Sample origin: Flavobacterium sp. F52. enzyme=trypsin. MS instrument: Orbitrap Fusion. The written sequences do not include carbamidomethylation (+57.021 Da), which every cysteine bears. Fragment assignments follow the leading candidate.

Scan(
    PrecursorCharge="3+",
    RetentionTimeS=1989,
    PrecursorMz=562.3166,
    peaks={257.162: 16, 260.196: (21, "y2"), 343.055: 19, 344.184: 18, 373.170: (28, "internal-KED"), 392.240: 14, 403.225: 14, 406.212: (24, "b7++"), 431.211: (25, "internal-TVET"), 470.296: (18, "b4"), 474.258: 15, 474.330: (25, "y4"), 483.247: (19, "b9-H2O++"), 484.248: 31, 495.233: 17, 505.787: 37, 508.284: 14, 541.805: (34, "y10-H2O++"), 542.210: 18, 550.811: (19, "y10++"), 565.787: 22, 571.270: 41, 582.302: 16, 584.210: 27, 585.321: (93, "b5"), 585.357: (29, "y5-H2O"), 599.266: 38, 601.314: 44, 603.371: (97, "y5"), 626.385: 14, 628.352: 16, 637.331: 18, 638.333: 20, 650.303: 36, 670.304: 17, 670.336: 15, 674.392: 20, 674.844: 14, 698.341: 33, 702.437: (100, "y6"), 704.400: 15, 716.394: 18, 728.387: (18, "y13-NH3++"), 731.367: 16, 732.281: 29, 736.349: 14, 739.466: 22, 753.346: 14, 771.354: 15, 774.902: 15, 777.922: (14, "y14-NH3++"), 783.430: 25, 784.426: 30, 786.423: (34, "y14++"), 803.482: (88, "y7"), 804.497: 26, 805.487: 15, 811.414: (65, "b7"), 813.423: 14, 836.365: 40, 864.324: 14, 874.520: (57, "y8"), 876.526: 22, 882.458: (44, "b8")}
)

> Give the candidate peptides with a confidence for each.
IVKEDPEATVETIIK (0.99)

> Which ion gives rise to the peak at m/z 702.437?
m/z 702.437 is y6: the last 6 residues (VETIIK), charge 1+.

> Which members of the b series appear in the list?
b4, b5, b7 and b8.

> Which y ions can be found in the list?
y2, y4, y5, y6, y7, y8, y10 and y14.